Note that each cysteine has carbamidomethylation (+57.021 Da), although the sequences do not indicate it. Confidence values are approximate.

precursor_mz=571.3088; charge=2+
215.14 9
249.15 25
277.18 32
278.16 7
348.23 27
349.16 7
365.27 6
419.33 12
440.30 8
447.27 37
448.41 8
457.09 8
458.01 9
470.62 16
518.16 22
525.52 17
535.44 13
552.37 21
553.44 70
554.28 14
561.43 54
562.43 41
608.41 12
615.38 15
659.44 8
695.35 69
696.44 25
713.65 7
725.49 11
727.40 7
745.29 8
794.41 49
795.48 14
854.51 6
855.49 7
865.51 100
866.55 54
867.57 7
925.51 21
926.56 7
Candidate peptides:
1. LYAVSTTATSK (0.90)
PTMs: none | Molecular formula: C50H84N12O18 | Theoretical neutral mass: 1140.6027 Da | Mass error: +0.3 ppm | Matched intensity: 52% | Bonds covered: 4 of 10 | Residues whose order the peaks leave open: L1-Y2, T6-K11
Matched peaks: y9 865.51; y7 695.35; y9 isotope 866.55; y8 794.41; b4 447.27; b2 277.18; b3 348.23; a2 249.15; y7 isotope 696.44; y8 isotope 795.48; y6 608.41; a4 419.33; b4 isotope 448.41

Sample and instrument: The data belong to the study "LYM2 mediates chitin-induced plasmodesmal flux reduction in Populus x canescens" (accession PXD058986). Source organism: Populus tremula x Populus alba. The sample: strain: INRA 717-1B4; material: leaf; extract: chitin bead affinity pull-down, SDS-PAGE gel slice in-gel tryptic digest. Proteins were digested with trypsin. Source instrument: LTQ Orbitrap Velos. Fragment m/z values are accurate only to about 0.5.